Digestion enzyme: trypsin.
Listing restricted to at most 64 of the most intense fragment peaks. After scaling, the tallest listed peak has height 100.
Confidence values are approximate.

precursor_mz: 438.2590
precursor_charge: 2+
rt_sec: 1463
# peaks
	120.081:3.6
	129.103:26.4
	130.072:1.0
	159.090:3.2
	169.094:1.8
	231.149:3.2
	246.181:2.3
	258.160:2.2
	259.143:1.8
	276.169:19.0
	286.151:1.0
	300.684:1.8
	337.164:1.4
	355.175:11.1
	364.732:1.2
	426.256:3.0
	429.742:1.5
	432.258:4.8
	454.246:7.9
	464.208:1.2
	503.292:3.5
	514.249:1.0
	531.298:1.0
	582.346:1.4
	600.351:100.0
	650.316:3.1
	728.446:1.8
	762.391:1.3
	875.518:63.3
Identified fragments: y2 (246.181), y3 (432.258), y4 (503.292), y5 (600.351), y5^2 (300.684), y6 (728.446), y6^2 (364.732), b2 (276.169), y1-H2O (129.103), b2-H2O (258.160), b2-NH3 (259.143), b4-H2O (426.256), p-NH3^2 (429.742), p (875.518), int. PAW (355.175), int. PAWV (454.246), imm F (120.081), imm W (159.090)
Rank 1: FKPAWVK
Posterior probability: 99%
Error: -3.5 ppm
Bond coverage: 5 of 6
Order not fixed by the main ion series: V6-K7